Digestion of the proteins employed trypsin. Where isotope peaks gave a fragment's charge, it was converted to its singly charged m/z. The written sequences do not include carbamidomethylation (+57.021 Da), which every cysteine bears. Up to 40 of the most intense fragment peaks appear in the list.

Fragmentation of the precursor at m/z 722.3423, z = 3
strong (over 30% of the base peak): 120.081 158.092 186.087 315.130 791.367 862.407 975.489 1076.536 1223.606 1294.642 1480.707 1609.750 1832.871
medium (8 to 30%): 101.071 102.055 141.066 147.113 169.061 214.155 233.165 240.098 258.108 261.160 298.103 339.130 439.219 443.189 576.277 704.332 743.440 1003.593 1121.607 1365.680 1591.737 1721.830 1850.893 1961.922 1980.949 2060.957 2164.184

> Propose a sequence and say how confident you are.
  NAEQIEDAAFTIASQHYEK, probability 0.99

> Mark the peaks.
101.071 = Q immonium, 102.055 = E immonium, 120.081 = F immonium, 147.113 = y1, 158.092 = a2, 169.061 = b2-NH3, 186.087 = b2, 240.098 = int. EQ-H2O, 258.108 = int. EQ, 298.103 = b3-NH3, 315.130 = b3, 439.219 = y3, 443.189 = b4, 576.277 = y4, 704.332 = y5, 791.367 = y6, 862.407 = y7, 975.489 = y8, 1076.536 = y9, 1223.606 = y10, 1294.642 = y11, 1365.680 = y12, 1480.707 = y13, 1591.737 = y14-H2O, 1609.750 = y14, 1832.871 = y16-H2O, 1850.893 = y16, 1961.922 = y17-H2O

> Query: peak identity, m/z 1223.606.
m/z 1223.606 is labelled y10, which refers to the last 10 residues (FTIASQHYEK), charge 1+.